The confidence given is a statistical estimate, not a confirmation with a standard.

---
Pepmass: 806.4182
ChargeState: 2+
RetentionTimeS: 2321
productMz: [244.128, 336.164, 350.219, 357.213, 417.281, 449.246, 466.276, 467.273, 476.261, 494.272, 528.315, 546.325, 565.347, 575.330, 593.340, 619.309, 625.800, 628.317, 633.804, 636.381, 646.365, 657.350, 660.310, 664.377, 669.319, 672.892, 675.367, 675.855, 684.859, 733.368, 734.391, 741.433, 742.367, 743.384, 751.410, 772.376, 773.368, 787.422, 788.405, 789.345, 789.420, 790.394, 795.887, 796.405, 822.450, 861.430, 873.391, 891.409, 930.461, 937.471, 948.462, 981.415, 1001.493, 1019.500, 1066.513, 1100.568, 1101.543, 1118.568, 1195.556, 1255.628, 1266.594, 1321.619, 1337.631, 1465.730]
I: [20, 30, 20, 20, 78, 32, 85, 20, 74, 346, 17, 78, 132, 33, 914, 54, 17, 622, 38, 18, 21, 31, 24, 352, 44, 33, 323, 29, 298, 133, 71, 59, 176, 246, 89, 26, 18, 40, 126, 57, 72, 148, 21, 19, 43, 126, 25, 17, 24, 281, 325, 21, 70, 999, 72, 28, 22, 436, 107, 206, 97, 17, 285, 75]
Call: SGVIHVASADEEAAKK (0.99)
Formula: C68H114N20O25; Observed mass: 1610.822 Da; Peptide ends: one end was not made by the enzyme; Order not shown by the fragments: S1-G2
Matched peaks:
1019.500 → y10
593.340 → b6
628.317 → y12^2
1118.568 → y11
664.377 → b7
494.272 → b5
948.462 → y9
675.367 → y6
684.859 → y13^2
1337.631 → b14
937.471 → b10
1255.628 → y12
790.394 → y7
733.368 → b15^2
565.347 → a6
861.430 → y8
1195.556 → b12
1266.594 → b13
751.410 → b8
466.276 → a5
417.281 → y4
546.325 → y5
1465.730 → b15
476.261 → b5-H2O
1066.513 → b11
734.391 → y14^2
1001.493 → y10-H2O
619.309 → y12-H2O^2
669.319 → b14^2
822.450 → b9
633.804 → b13^2
575.330 → b6-H2O
657.350 → y6-H2O
675.855 → y13-H2O^2
772.376 → y7-H2O
660.310 → b14-H2O^2
1101.543 → y11-NH3
646.365 → b7-H2O
357.213 → b4
350.219 → internal VIH
244.128 → b3
636.381 → a7
773.368 → y7-NH3
528.315 → y5-H2O

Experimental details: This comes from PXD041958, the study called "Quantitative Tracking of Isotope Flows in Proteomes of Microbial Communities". Sample details: organism: acid mine drainage microbial community; material: biofilm; time: time point 0; setting: laboratory bioreactor, 40 °C, aerobic. Enzymatic digestion was performed using trypsin. The peptide ions were fragmented by CID; the mass spectrometer was LTQ Orbitrap Velos.